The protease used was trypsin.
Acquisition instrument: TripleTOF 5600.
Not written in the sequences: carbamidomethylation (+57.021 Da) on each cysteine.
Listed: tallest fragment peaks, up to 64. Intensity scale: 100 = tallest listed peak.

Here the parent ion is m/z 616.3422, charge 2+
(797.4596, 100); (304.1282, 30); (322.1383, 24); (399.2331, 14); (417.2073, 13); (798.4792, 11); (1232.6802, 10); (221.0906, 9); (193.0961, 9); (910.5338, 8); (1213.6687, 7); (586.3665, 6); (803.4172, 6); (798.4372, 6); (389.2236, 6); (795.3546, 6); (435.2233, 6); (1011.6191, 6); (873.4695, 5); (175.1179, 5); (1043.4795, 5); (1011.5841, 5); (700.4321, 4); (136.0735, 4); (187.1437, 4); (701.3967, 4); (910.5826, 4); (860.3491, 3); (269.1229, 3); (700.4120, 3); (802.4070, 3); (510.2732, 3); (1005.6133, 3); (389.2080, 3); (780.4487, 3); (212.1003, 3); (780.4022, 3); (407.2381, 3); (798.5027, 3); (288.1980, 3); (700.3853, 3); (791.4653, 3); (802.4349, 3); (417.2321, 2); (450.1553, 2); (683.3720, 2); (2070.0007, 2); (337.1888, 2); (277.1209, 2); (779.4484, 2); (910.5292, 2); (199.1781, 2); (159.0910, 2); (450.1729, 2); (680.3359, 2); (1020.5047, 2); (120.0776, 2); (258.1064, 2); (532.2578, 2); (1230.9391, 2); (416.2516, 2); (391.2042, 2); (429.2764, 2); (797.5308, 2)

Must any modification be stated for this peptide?
No.

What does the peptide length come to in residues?
Residue count: 11.

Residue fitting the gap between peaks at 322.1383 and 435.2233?
Peak-to-peak difference 113.0850; matches leucine or isoleucine (L/I), residue mass 113.0841.

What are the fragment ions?
175.1179: y1+ +R
288.1980: y2+ +L
586.3665: y5+ +GLQ
700.4120: y6+ +N
797.4596: y7+ +P
399.2331: y7++
910.5338: y8+ +L
1011.5841: y9+ +T
221.0906: b2+ +GY
322.1383: b3+ +T
435.2233: b4+ +L
683.3720: y6-NH3+
780.4487: y7-NH3+
304.1282: b3-H2O+
417.2073: b4-H2O+
193.0961: a2+
212.1003: PN internal
269.1229: PNG internal
136.0735: imm. Y

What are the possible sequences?
GYTLPNGLQLR
Assignment confidence: 99%
Next best: nothing close

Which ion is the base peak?
The ion observed at m/z 797.4596 is y7+. It represents the last 7 residues (PNGLQLR), charge 1+.

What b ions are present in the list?
b2, b3 and b4.

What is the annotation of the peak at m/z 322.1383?
The ion b3+ accounts for m/z 322.1383: the first 3 residues (GYT), charge 1+.

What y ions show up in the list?
y1, y2, y5, y6, y7, y8 and y9.